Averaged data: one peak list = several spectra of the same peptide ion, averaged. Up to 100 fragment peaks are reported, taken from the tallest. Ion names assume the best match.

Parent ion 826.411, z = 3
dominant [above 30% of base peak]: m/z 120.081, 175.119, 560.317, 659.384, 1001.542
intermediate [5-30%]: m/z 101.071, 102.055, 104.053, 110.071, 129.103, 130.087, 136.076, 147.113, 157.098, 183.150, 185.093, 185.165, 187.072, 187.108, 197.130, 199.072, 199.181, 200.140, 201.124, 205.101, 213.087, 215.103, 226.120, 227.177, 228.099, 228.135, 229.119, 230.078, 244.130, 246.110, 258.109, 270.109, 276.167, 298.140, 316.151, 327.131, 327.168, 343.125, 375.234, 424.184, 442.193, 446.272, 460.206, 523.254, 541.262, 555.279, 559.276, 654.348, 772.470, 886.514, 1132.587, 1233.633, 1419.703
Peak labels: 102.055 imm(E) | 104.053 imm(M) | 175.119 y1 | 187.072 internal GE | 187.108 a2 | 200.140 internal NI-CO | 201.124 internal VT | 215.103 b2 | 226.120 internal GSV-H2O | 228.099 internal TGS-H2O | 228.135 internal NI | 229.119 internal VE | 230.078 internal N(deam)N | 244.130 internal GSV | 246.110 internal TGS | 258.109 internal AGE | 276.167 y2 | 298.140 b3-H2O | 316.151 b3 | 375.234 y3 | 442.193 b5-H2O | 446.272 y4 | 460.206 b5 | 541.262 b6-H2O | 559.276 b6 | 560.317 y5 | 654.348 b7-H2O | 659.384 y6 | 772.470 y7 | 886.514 y8 | 1001.542 y9 | 1132.587 y10 | 1233.633 y11 | 1419.703 y13
Proposed sequence: VDTGSVLVESAGETMN(deam)NIVNAVTR 95%
PTMs: deamidation on N16
Cleavages seen: 16 of 23
Residues whose order the peaks leave open: V1-D2, G4-S5, L7-A11, G12-E13

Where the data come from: The sample under study is from Escherichia coli. Fragmentation mode: HCD.